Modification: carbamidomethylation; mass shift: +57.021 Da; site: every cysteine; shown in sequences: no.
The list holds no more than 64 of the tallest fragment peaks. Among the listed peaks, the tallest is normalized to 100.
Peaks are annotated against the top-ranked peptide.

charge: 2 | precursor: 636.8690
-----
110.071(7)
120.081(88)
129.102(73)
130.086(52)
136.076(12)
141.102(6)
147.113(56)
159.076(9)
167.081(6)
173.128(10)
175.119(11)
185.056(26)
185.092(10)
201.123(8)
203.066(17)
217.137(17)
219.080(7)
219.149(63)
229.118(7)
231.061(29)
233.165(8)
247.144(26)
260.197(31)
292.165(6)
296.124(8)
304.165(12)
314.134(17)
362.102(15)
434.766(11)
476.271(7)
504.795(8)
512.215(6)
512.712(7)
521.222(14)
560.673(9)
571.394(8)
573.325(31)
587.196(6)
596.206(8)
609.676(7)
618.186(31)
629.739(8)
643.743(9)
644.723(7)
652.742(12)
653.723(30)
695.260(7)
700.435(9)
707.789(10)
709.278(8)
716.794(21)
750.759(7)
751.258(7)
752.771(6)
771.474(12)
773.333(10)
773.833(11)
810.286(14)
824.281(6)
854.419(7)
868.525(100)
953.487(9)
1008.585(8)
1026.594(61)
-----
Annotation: {"y1": 175.119, "y5": 571.394, "y6": 700.435, "y7": 771.474, "y8": 868.525, "y8++": 434.766, "y10": 1026.594, "b2": 247.144, "b3": 304.165, "y10-H2O": 1008.585, "y10-H2O++": 504.795, "a2": 219.149, "immonium F": 120.081}
Possible identities:
#1 FVGTPAEVALIR, 0.99
Intensity explained: 36% | Backbone bonds with an ion: 7 of 11 | Source protein: Mitochondrial 2-oxoglutarate/malate carrier protein (SLC25A11, P22292) | Residues: 135-146 | Measured neutral mass: 1271.723 Da | Cleavage: one end was not made by the enzyme | Residues whose order the peaks leave open: F1-V2, V8-I11

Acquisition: The biological material was derived from Bos taurus. The sample: material: rod outer segment membranes. Proteolysis: trypsin. Which instrument and fragmentation? Orbitrap Exploris 480 and HCD.